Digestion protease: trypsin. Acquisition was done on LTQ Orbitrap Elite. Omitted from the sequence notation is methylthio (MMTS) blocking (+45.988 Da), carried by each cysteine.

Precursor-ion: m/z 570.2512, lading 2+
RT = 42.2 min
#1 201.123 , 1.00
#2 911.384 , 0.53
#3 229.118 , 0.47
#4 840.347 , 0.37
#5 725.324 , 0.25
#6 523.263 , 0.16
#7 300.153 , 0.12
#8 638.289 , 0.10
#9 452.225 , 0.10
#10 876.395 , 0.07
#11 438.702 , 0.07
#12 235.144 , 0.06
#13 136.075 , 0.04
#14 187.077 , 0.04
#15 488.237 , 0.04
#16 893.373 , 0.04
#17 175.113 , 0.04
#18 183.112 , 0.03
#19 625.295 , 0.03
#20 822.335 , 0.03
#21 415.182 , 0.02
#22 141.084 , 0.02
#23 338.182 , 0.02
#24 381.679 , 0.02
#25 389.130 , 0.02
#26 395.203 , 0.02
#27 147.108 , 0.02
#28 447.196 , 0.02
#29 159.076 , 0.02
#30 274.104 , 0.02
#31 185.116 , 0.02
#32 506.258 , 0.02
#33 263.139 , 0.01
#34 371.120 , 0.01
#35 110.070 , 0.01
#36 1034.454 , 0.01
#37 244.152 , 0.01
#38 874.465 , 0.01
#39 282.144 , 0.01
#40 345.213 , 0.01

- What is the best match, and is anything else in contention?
  DLADSDAGGYR - very strong

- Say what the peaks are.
  - immonium Y, 136.08
- a2, 201.12
- b2, 229.12
- internal ADS, 274.10
- b3-H2O, 282.14
- b3, 300.15
- y2, 338.18
- internal ADSD, 389.13
- y3, 395.20
- b4, 415.18
- y4, 452.23
- y5, 523.26
- y6, 638.29
- y7, 725.32
- y8-H2O, 822.34
- y8, 840.35
- y9-H2O, 893.37
- y9, 911.38